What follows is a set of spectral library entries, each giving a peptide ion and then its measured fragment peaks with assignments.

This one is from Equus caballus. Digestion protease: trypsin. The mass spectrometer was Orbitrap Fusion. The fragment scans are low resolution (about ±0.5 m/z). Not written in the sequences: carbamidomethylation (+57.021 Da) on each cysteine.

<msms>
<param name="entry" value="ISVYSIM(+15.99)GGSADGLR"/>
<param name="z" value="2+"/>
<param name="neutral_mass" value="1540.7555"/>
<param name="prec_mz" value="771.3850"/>
<productMz>345.3 460.2 500.3 514.2 531.4 532.2 578.3 580.9 622.0 627.3 645.4 662.2 666.9 670.3 671.4 672.5 675.3 678.9 680.3 681.2 688.3 693.9 715.0 732.4 733.4 734.0 735.2 739.2 739.9 743.8 744.8 750.3 751.8 753.3 754.3 759.7 761.0 762.2 763.0 792.2 794.5 810.3 825.4 826.3 843.0 879.4 880.4 881.3 888.5 889.1 893.4 894.2 908.1 917.3 992.4 993.4 1042.6 1043.6 1051.4 1079.5 1080.5 1197.5 1242.4 1243.4</productMz>
<y>20 15 17 15 27 19 15 15 54 15 23 17 47 18 86 16 24 16 15 17 46 14 18 69 50 22 24 32 29 50 28 48 16 28 44 36 18 62 43 21 18 26 25 15 29 91 46 15 71 52 62 27 18 26 39 27 100 40 16 83 26 23 27 19</y>
<label>"y3" "y4" "" "y5-NH3" "y5" "" "" "" "y12 2+" "" "b6-H2O" "" "" "" "y13 2+" "" "y7" "" "" "" "" "" "y14 2+" "y8" "" "" "" "" "" "" "" "" "" "" "" "" "" "precursor-H2O 2+" "" "" "" "b7" "" "" "" "y9" "y9 M+1" "" "" "" "" "" "" "" "y10" "" "" "" "" "y11" "y11 M+1" "b12" "y12" "y12 M+1"</label>
</msms>
Posterior probability: 99%